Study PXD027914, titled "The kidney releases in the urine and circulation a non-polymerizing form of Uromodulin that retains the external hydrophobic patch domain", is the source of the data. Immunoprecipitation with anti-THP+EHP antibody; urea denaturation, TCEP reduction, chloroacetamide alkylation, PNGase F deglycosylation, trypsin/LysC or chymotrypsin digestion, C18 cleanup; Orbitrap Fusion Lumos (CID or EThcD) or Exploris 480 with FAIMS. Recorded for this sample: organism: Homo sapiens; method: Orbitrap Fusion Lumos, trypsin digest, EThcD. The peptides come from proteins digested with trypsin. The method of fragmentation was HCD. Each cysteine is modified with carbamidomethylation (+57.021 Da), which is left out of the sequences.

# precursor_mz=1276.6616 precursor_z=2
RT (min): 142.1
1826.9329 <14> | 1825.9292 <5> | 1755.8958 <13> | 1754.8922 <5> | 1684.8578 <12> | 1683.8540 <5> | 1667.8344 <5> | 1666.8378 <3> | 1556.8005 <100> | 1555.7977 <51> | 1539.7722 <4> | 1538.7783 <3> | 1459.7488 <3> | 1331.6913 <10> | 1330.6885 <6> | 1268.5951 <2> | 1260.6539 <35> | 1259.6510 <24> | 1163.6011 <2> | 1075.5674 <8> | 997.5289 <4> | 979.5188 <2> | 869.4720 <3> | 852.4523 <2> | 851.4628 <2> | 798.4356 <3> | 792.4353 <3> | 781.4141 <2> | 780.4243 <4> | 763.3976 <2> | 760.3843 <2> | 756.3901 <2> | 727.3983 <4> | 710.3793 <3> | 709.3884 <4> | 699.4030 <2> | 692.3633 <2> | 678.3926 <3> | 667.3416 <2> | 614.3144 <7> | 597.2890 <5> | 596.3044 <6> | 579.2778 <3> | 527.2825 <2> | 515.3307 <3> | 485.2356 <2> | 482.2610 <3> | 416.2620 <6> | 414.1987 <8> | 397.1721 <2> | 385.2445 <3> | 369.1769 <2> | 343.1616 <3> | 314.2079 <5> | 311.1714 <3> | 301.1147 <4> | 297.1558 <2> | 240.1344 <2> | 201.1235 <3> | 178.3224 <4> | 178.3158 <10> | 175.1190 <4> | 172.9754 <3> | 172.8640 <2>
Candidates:
* SLLANDLAAQPQAPSPWNYVQIR (low, 50%)
* SLLANDIAAQPQAPSPWNYVQIR (low, 50%)
Neutral mass: 2551.309 Da
Peak annotations (first sequence):
ion	m/z
y1 +R	175.1190
y3 +QI	416.2620
y4 +V	515.3307
y5 +Y	678.3926
y6 +N	792.4353
y8 +PW	1075.5674
y10 +PS	1259.6510
y11 +A	1330.6885
y13 +PQ	1555.7977
y14 +Q	1683.8540
y15 +A	1754.8922
y16 +A	1825.9292
b2 +SL	201.1235
b3 +L	314.2079
b4 +A	385.2445
b6 +ND	614.3144
b7 +L	727.3983
b8 +A	798.4356
b9 +A	869.4720
b10 +Q	997.5289
y13-NH3	1538.7783
y14-NH3	1666.8378
b5-NH3	482.2610
b6-H2O	596.3044
b6-NH3	597.2890
b7-H2O	709.3884
b8-H2O	780.4243
b8-NH3	781.4141
b9-H2O	851.4628
b9-NH3	852.4523
b10-H2O	979.5188
b15-H2O	1459.7488
b16-H2O	1556.8005
a7	699.4030
int. AQP	297.1558
int. AND	301.1147
int. NDL	343.1616
int. LAND	414.1987
y10 13C	1260.6539
y13-NH3 13C	1539.7722
y14-NH3 13C	1667.8344